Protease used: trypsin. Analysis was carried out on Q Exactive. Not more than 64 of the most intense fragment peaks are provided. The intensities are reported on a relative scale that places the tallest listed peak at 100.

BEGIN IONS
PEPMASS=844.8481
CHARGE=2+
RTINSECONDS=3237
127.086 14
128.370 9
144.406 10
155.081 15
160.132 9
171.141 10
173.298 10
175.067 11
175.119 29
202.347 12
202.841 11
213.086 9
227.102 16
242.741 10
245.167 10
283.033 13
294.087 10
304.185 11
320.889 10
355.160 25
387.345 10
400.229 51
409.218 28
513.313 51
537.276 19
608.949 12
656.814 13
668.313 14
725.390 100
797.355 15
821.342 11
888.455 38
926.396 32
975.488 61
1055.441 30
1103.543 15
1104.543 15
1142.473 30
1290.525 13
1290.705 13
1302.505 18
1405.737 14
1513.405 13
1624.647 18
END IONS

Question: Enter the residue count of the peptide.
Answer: Residues: 14.

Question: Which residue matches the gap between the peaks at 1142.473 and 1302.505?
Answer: Spacing 160.032 -> cysteine (C) with carbamidomethylation, residue mass 160.031.

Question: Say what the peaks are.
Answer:
175.119,y1
409.218,y3
537.276,y4
668.313,y5
797.355,y6
926.396,y7
1055.441,y8
1142.473,y9
1302.505,y10

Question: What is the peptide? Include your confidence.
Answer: {"LSGEC[Carbamidomethyl]SEEEMQFSR": "very strong"}

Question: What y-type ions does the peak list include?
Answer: y1, y3, y4, y5, y6, y7, y8, y9 and y10.

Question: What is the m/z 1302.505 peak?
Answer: You are looking at y10 at m/z 1302.505, which corresponds to the last 10 residues (CSEEEMQFSR), charge 1+.

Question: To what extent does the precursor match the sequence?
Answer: The calculated value is m/z 844.8482, and the resulting error is -0.1 ppm.